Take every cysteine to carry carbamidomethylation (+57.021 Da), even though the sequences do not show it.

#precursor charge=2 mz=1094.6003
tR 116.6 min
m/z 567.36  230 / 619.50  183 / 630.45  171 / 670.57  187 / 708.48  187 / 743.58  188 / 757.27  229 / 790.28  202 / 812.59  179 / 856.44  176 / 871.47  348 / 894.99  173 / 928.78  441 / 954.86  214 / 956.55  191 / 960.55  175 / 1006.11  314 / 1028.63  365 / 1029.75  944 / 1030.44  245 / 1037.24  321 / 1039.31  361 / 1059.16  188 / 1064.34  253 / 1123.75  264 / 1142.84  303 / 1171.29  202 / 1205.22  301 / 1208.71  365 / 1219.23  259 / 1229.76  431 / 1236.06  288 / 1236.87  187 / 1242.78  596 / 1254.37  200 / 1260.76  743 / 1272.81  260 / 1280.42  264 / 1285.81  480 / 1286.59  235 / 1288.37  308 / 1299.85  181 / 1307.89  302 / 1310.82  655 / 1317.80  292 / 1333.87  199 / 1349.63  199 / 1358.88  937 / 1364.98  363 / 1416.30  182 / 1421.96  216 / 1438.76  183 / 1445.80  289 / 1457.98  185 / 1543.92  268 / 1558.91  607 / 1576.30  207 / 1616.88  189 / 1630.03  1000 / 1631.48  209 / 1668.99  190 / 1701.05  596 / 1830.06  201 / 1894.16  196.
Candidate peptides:
1) NPFSLATVESLTGGALAAEIVK (confident, 99%)
Formula: C98H162N24O32; Theoretical neutral mass: 2187.1787 Da; Error: +3.4 ppm; Share of listed intensity explained: 43%; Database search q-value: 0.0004
Peak identities:
m/z 567.36  230 = ? / 619.50  183 = ? / 630.45  171 = b6 or y6 / 670.57  187 = ? / 708.48  187 = ? / 743.58  188 = y7 / 757.27  229 = ? / 790.28  202 = ? / 812.59  179 = b8-H2O / 856.44  176 = ? / 871.47  348 = ? / 894.99  173 = ? / 928.78  441 = y10 / 954.86  214 = ? / 956.55  191 = ? / 960.55  175 = ? / 1006.11  314 = ? / 1028.63  365 = b10-H2O / 1029.75  944 = y11 / 1030.44  245 = ? / 1037.24  321 = ? / 1039.31  361 = ? / 1059.16  188 = ? / 1064.34  253 = ? / 1123.75  264 = ? / 1142.84  303 = y12 / 1171.29  202 = ? / 1205.22  301 = ? / 1208.71  365 = ? / 1219.23  259 = ? / 1229.76  431 = y13 / 1236.06  288 = ? / 1236.87  187 = ? / 1242.78  596 = b12-H2O / 1254.37  200 = ? / 1260.76  743 = b12 / 1272.81  260 = ? / 1280.42  264 = ? / 1285.81  480 = ? / 1286.59  235 = ? / 1288.37  308 = ? / 1299.85  181 = b13-H2O / 1307.89  302 = ? / 1310.82  655 = ? / 1317.80  292 = b13 / 1333.87  199 = ? / 1349.63  199 = ? / 1358.88  937 = y14 / 1364.98  363 = ? / 1416.30  182 = ? / 1421.96  216 = ? / 1438.76  183 = ? / 1445.80  289 = b15 / 1457.98  185 = y15 / 1543.92  268 = ? / 1558.91  607 = y16 or b16 / 1576.30  207 = ? / 1616.88  189 = ? / 1630.03  1000 = y17 / 1631.48  209 = ? / 1668.99  190 = ? / 1701.05  596 = b18 / 1830.06  201 = b19 or y19 / 1894.16  196 = ?.

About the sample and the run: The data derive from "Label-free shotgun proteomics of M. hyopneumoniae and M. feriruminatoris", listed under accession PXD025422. Species listed for the study: Mesomycoplasma hyopneumoniae 232 and Mycoplasma feriruminatoris. Recorded for this sample: strain: 232; material: cells; medium: Hayflick medium without glucose with 0.5% sodium pyruvate; time: 48 h growth. The enzyme used for digestion was trypsin. Instrument = LTQ Orbitrap Velos; fragmentation = CID. Expect fragment mass errors of up to 0.5 m/z.